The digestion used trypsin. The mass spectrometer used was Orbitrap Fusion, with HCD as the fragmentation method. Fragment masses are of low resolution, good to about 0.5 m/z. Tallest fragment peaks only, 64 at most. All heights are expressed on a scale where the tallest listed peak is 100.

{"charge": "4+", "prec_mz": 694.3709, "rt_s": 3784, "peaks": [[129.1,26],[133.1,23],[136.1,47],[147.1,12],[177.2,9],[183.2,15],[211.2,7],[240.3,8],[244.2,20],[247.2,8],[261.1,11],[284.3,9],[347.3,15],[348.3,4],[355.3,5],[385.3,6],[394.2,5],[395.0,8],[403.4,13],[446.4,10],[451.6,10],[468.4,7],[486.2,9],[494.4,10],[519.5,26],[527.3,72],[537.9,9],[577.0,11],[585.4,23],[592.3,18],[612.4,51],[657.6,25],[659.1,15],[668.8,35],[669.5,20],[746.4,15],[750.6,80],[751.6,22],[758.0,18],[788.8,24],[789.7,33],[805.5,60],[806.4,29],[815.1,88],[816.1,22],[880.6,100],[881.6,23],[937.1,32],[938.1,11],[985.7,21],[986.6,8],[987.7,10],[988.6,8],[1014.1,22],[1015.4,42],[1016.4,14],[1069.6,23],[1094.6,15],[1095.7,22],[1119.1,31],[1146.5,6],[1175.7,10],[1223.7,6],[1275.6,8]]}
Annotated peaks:
ion	m/z
y1-H2O or b2 2+	129.1
imm Y	136.1
y1	147.1
b2-NH3	240.3
y3	347.3
b3	385.3
b7 2+	403.4
y4	446.4
b4-H2O	468.4
b4	486.2
y9 2+	519.5
y10 2+	577.0
b5	585.4
y11 2+	612.4
y17 3+	657.6
y12 2+	668.8
y13 2+	750.6
b7	805.5
b7 iso1	806.4
y14 2+	815.1
y15 2+	880.6
y16 2+	937.1
y17 2+	985.7
y18 2+	1014.1
b9	1015.4
b9 iso1	1016.4
y19 2+	1095.7
b10	1146.5
y11	1223.7
b11	1275.6
Leading candidate: KQQTVYGPLMEYIADNRIHAVSIK (confident)
Molecular formula: C124H200N34O36S | Calculated mass: 2773.4585 Da | Precursor error: -1.4 ppm | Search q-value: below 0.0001